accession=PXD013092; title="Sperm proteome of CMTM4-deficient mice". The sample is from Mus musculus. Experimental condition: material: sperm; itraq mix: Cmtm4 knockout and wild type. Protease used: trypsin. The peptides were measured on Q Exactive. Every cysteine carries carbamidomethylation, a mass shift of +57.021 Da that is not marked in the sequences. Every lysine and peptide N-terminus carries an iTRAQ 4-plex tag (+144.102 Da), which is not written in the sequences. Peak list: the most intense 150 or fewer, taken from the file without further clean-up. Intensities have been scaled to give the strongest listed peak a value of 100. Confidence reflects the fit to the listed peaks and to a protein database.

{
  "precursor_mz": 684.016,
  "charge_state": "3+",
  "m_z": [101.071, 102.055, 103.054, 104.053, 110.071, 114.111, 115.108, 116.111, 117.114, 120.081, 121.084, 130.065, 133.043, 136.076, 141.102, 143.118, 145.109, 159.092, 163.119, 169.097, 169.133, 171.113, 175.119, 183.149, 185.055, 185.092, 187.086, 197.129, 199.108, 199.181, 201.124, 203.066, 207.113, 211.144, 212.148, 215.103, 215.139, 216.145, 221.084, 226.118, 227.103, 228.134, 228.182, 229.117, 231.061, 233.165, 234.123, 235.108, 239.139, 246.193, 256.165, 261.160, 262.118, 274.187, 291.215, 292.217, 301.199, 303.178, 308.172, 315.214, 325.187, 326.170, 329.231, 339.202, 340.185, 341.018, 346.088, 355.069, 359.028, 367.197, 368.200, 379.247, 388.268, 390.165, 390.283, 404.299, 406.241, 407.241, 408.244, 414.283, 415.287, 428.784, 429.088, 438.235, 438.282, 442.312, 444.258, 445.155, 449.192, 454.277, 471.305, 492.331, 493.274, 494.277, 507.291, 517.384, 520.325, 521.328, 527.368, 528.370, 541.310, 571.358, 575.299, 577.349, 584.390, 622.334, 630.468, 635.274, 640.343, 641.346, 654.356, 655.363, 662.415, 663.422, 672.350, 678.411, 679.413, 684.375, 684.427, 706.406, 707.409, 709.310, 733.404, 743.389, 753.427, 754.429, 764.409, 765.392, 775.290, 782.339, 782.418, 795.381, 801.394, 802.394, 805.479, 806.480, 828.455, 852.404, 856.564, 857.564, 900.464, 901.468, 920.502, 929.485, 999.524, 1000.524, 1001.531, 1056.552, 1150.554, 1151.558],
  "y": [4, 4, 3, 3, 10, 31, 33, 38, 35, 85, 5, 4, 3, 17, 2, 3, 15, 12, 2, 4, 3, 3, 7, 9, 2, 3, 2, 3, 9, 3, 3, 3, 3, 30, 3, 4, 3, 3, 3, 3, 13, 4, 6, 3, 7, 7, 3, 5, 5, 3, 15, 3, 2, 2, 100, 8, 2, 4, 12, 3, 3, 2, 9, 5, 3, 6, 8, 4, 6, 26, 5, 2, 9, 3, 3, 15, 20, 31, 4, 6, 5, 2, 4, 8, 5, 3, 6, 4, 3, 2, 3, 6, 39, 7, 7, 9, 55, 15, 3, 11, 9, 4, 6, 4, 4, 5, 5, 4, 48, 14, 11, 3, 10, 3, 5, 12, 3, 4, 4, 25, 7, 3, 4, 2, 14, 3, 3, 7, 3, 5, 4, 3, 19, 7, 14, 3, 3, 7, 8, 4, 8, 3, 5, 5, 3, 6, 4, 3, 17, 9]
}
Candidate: YVLWVDDDFLFSDK (confident, 99%)
Mods: only the fixed ones | Calculated mass: 2049.0339 Da | Explained intensity: 59% | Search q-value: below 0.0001 | Taxon: Mus musculus | Observed mass: 2049.026 Da
Explained peaks: 291.215 is y1, 120.081 is immonium F, 520.325 is b3, 640.343 is y4, 493.274 is y3, 116.111 is tag reporter, 117.114 is tag reporter, 115.108 is tag reporter, 407.241 is b2, 114.111 is tag reporter, 706.406 is b4, 406.241 is y2, 1150.554 is b8, 136.076 is immonium Y, 145.109 is whole tag, 521.328 is b3 iso1, 641.346 is y4 iso1, 805.479 is b5, 753.427 is y5, 159.092 is immonium W, 308.172 is b1, 678.411 is a4, 1151.558 is b8 iso1, 292.217 is y1 iso1, 346.088 is internal DDD, 707.409 is b4 iso1, 233.165 is internal FL-CO, 494.277 is y3 iso1, 231.061 is internal DD, 492.331 is a3, 121.084 is immonium F iso1, 622.334 is y4-H2O, 920.502 is b6, 235.108 is internal FS, 408.244 is b2 iso1, 445.155 is internal VDDD, 215.103 is internal VD, 754.429 is y5 iso1, 806.480 is b5 iso1, 679.413 is a4 iso1, 207.113 is internal FS-CO, 261.160 is internal FL, 203.066 is internal SD, 185.055 is internal SD-H2O, 379.247 is a2, 274.187 is y1-NH3